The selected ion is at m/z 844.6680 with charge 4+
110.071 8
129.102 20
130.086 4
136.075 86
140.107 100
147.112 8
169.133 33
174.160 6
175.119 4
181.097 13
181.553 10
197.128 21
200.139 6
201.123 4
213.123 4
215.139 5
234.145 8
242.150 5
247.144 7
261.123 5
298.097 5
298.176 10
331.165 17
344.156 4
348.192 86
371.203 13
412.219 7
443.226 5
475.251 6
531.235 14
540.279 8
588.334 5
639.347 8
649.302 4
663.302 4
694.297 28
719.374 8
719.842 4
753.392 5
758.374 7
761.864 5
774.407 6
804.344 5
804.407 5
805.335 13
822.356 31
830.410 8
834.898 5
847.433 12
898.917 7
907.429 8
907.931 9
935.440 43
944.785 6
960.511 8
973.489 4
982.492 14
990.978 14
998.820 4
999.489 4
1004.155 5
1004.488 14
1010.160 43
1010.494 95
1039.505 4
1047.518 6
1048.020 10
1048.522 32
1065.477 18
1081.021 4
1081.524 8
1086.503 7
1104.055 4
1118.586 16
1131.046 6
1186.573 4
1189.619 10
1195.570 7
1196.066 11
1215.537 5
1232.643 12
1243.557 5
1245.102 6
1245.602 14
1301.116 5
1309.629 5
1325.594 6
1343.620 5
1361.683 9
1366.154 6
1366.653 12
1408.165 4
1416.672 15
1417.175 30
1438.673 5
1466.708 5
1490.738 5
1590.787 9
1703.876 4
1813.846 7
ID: YK[Propionyl]PVTNQVEC[Carbamidomethyl]HPYLTQEK[Propionyl]LIQYC[Carbamidomethyl]HSK (confidence 90%)
Mods: propionylation on K2, carbamidomethylation on C10, propionylation on K18 and carbamidomethylation on C23
Formula: C151H231N39O45S2
Theoretical neutral mass: 3374.6428 Da
Precursor error: +0.0 ppm
Matched intensity: 67%
Backbone bonds with an ion: 19 of 25
Observed mass: 3374.643 Da
Order taken from the database: Y1-K2, P3-V4, N6-Q7, C10-H11, P12-Y13, T15-Q16
Peak identities:
- 110.071: H immonium
- 129.102: y1-18
- 130.086: y1-17
- 136.075: Y immonium
- 147.112: y1
- 169.133: int. PV-28
- 197.128: int. PV
- 201.123: int. VT
- 215.139: int. LT
- 234.145: y2
- 242.150: int. IQ
- 261.123: int. PY
- 298.097: int. C[Carbamidomethyl]H
- 298.176: int. PVT
- 331.165: b2-17
- 344.156: int. TNQ
- 348.192: b2
- 371.203: y3
- 412.219: int. PVTN
- 443.226: int. VTNQ
- 475.251: int. PYLT
- 531.235: y4
- 540.279: int. PVTNQ
- 639.347: int. PVTNQV
- 694.297: y5
- 804.344: y6-18
- 805.335: y6-17
- 822.356: y6
- 830.410: y19^3
- 935.440: y7
- 944.785: y22^3
- 973.489: y15-18^2
- 982.492: y15^2
- 1010.160: y24^3
- 1010.494: y24^3 isotope
- 1048.522: y8
- 1131.046: y17^2
- 1186.573: y18-18^2
- 1195.570: y18^2
- 1196.066: y18^2 isotope
- 1232.643: y9
- 1245.102: y19^2
- 1245.602: y19^2 isotope
- 1361.683: y10
- 1366.154: y21^2
- 1366.653: y21^2 isotope
- 1408.165: y22-17^2
- 1416.672: y22^2
- 1417.175: y22^2 isotope
- 1590.787: y12
- 1703.876: y13

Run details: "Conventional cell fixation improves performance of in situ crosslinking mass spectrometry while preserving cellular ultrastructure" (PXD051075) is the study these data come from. The study covers Escherichia coli and Homo sapiens. The proteins underwent trypsin digestion. Spectra were recorded on Orbitrap Eclipse using HCD fragmentation.